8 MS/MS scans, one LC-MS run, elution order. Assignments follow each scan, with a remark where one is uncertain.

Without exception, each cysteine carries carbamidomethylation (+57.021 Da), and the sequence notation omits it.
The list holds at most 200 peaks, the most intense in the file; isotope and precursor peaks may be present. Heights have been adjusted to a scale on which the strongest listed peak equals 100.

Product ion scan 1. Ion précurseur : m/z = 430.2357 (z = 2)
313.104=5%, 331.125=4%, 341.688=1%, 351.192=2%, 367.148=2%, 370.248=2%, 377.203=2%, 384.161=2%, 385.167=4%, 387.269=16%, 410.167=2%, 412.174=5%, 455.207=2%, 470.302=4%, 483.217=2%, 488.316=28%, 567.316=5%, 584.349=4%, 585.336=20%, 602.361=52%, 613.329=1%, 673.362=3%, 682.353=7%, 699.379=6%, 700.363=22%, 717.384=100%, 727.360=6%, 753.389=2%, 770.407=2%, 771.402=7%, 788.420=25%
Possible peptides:
- AADNTVLR, firm
Modified residues: none; Mass error: +1.1 ppm; Bonds covered: 5 of 7; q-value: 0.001; From protein: Transglutaminase elicitor (P43SY_010364, A0AAD5L8X1); Measured neutral mass: 858.457 Da
What each peak is:
* 331.125 = int(DNT)
* 387.269 = y3
* 470.302 = y4-H2O
* 488.316 = y4
* 584.349 = y5-H2O
* 585.336 = y5-NH3
* 602.361 = y5
* 699.379 = y6-H2O
* 700.363 = y6-NH3
* 717.384 = y6
* 770.407 = y7-H2O
* 771.402 = y7-NH3
* 788.420 = y7

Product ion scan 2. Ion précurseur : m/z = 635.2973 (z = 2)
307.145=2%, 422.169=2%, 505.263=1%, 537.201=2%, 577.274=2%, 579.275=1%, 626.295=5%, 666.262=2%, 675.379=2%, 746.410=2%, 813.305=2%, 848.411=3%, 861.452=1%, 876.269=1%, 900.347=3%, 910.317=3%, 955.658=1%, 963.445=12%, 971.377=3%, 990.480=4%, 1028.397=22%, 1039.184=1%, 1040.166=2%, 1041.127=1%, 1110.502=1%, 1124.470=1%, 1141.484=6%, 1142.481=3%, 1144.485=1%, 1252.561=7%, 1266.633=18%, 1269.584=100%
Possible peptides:
- KLGASFEDDCK, firm
Modified residues: only the fixed ones; Mass error: +7.4 ppm; Bonds covered: 8 of 10; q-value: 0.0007; From protein: Elicitin (P43SY_003511, A0AAD5LSZ2); Measured neutral mass: 1268.580 Da
What each peak is:
* 307.145 = y2
* 422.169 = y3
* 537.201 = y4
* 626.295 = precursor-H2O 2+
* 813.305 = y6
* 848.411 = b8
* 900.347 = y7
* 963.445 = b9
* 971.377 = y8
* 1028.397 = y9
* 1124.470 = y10-NH3
* 1141.484 = y10
* 1142.481 = y10 iso1
* 1269.584 = precursor

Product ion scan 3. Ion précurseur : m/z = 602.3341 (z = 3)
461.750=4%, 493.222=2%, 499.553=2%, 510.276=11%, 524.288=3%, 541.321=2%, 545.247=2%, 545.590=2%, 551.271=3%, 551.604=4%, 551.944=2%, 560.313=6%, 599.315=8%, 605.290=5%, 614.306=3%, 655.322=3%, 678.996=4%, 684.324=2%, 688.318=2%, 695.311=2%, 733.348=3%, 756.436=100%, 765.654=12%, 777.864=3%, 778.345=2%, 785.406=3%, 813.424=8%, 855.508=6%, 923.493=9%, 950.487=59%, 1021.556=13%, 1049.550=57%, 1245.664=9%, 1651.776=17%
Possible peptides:
- GALRGTAGEHVPVGTVQR, tentative
Measured neutral mass: 1803.980 Da
What each peak is:
* 560.313 = y5
* 756.436 = y7
* 813.424 = b9
* 855.508 = y8
* 950.487 = b10
* 1021.556 = a11
* 1049.550 = b11
* 1245.664 = b13

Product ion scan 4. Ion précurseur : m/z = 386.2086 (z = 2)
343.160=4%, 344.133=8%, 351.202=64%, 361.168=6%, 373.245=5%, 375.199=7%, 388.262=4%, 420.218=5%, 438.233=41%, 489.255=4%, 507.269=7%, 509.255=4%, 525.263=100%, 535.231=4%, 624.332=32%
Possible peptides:
- FVSSFGK, firm
Modified residues: none; Mass error: +8.2 ppm; Bonds covered: 4 of 6; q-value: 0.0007; Measured neutral mass: 770.403 Da
What each peak is:
* 351.202 = y3
* 420.218 = y4-H2O
* 438.233 = y4
* 525.263 = y5
* 624.332 = y6

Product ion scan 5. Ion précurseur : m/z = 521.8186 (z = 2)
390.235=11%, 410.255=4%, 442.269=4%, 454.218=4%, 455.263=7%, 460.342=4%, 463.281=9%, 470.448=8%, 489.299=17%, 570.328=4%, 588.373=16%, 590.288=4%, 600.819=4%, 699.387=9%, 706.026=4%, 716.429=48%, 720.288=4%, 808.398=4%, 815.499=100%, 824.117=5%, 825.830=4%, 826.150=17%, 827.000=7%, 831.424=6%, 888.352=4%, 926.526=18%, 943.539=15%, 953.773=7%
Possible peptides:
- VQVQVVSGVK, firm
Modified residues: none; Mass error: +4.2 ppm; Bonds covered: 5 of 9; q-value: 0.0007; From protein: Cystatin domain-containing protein (P43SY_004396, A0AAD5LSP9); Measured neutral mass: 1041.623 Da
What each peak is:
* 390.235 = y4
* 455.263 = b4
* 463.281 = y9-H2O 2+
* 489.299 = y5
* 588.373 = y6
* 716.429 = y7
* 815.499 = y8
* 926.526 = y9-NH3

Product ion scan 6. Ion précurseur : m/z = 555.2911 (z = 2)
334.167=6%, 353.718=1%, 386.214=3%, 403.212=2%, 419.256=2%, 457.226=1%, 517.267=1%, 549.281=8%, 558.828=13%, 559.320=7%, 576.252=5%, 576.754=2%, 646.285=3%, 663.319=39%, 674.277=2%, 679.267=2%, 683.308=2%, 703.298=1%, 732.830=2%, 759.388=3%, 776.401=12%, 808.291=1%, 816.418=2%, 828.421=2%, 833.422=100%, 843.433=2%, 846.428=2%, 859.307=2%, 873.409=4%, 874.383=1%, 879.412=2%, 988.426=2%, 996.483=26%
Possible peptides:
- LYGINYNPR, firm
Modified residues: none; Mass error: +1.0 ppm; Bonds covered: 6 of 8; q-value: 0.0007; From protein: glucan endo-1,3-beta-D-glucosidase (P43SY_008208, A0AAD5LZV6); Measured neutral mass: 1108.568 Da
What each peak is:
* 386.214 = y3
* 549.281 = y4
* 646.285 = y5-NH3
* 663.319 = y5
* 776.401 = y6
* 833.422 = y7
* 996.483 = y8

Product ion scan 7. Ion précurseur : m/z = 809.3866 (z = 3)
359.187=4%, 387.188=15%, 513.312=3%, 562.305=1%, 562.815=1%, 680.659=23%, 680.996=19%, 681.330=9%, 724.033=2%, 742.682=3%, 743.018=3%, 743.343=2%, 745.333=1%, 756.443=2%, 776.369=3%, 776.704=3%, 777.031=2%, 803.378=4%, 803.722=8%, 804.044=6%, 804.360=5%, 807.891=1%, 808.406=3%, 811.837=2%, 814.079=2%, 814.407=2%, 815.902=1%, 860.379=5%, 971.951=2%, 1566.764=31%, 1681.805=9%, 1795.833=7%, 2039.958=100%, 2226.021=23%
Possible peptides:
- VTGEPFNDPWCRPQNDGPALR, good
Modified residues: only the fixed ones; Mass error: +6.0 ppm; Bonds covered: 8 of 20; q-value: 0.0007; From protein: glucan 1,4-alpha-glucosidase (P43SY_011123, A0AAD5Q4I3); Measured neutral mass: 2425.138 Da
What each peak is:
* 387.188 = b4
* 513.312 = y5
* 562.305 = y10 2+
* 742.682 = y19 3+
* 743.018 = y19 3+ iso1
* 803.378 = precursor-H2O 3+
* 860.379 = b8
* 971.951 = y16 2+
* 1566.764 = y13
* 1681.805 = y14
* 1795.833 = y15
* 2039.958 = y17
* 2226.021 = y19

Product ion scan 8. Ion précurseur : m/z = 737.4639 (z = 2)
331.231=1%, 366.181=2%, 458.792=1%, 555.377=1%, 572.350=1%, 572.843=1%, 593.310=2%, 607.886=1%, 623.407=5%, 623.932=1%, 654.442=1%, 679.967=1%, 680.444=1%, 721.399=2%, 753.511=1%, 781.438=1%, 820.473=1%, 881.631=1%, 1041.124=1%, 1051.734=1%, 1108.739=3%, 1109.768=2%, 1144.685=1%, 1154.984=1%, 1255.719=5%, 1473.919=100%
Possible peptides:
- DIHGGIKVPILIAK, good
Modified residues: none; Mass error: +3.6 ppm; Bonds covered: 7 of 13; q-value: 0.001; From protein: ADP-ribosylglycohydrolase (P43SY_011551, A0AAD5L7R0); Measured neutral mass: 1472.913 Da
What each peak is:
* 331.231 = y3
* 366.181 = b3
* 572.350 = b11 2+
* 593.310 = b6
* 623.407 = y12 2+
* 721.399 = b7
* 753.511 = y7
* 820.473 = b8
* 881.631 = y8
* 1051.734 = y10
* 1108.739 = y11
* 1473.919 = precursor

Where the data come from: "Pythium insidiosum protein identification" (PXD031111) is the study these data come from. The material is from Pythium sp. PV So7. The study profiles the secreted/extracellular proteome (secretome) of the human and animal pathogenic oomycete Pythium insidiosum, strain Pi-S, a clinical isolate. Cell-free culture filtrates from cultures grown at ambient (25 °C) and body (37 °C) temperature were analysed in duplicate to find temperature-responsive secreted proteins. Experimental condition: strain: Pi-S; material: cell-free culture filtrate; medium: Sabouraud dextrose broth; time: 7 days; treatment: 25 °C (ambient temperature). Digestion was done with trypsin. Which instrument? Bruker Daltonics micrOTOF series.